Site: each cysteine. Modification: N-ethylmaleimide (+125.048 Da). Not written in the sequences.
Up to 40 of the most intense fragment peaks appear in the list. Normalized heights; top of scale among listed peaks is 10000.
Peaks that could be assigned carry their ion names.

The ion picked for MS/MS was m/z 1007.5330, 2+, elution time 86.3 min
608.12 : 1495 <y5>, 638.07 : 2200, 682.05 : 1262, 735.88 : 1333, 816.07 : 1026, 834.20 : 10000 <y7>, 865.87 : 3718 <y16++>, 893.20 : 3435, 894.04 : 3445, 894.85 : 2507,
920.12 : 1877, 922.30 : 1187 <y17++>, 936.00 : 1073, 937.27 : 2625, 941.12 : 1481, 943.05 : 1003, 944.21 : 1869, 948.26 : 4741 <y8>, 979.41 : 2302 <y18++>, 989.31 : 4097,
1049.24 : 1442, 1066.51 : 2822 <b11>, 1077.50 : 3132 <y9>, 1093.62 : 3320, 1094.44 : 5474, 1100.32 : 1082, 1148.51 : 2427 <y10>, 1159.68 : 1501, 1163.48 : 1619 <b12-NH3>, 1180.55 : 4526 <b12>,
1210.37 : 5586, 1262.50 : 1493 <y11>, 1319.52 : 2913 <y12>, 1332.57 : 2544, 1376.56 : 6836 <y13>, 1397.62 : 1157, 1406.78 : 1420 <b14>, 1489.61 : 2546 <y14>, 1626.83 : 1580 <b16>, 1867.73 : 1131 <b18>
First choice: GIILQLGGNAENPEGYQLK (confident, 99%)
Chemical formula: C89H144N24O29 | Precursor mass error: -0.8 ppm | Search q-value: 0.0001 | Precursor neutral mass: 2013.051 Da | Order taken from the database: L4-Q5, P13-E14, G15-Y16, Q17-L18

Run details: Proteolysis: trypsin. Instrument = Orbitrap Fusion Lumos; fragmentation = CID. Expect fragment mass errors of up to 0.5 m/z.